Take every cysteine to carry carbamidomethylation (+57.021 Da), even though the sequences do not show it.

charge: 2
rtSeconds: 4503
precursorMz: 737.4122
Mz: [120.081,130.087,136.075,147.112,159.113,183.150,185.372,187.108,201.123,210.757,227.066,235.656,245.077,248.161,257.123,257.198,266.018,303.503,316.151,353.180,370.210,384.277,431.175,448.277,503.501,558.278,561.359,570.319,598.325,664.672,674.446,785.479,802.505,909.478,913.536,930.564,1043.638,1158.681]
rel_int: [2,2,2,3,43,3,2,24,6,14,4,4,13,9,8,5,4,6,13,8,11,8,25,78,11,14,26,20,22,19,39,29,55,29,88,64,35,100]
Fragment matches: 1158.68 y10, 913.54 y8-NH3, 448.28 y4, 930.56 y8, 802.51 y7, 159.11 a2, 674.45 y6, 1043.64 y9, 785.48 y7-NH3, 561.36 y5, 431.18 b4, 187.11 b2, 245.08 int ED, 316.15 b3, 370.21 int IQQ, 248.16 y2, 257.12 int QQ, 201.12 int IS, 227.07 int ED-H2O, 147.11 y1, 130.09 y1-NH3
Proposed peptide: SVEDIQQLISLTK
Confidence: secure, 99%
PTMs: none
Error: +0.8 ppm
Explained intensity: 79%
Cleavages seen: 10 of 12
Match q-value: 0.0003
Protein match: Eukaryotic translation initiation factor 3 subunit A (CHLRE_13g564250v5, A0A2K3CZ51)
Position in protein: 256-268
Precursor neutral mass: 1472.810 Da

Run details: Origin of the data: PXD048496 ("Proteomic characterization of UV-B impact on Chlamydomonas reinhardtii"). Sample from Chlamydomonas reinhardtii. Sample details: material: cells, membrane-enriched pellet; treatment: control (UV-B blocked); time: 16 h; medium: High Salt Medium. The proteins underwent trypsin digestion. Spectra from Q Exactive HF.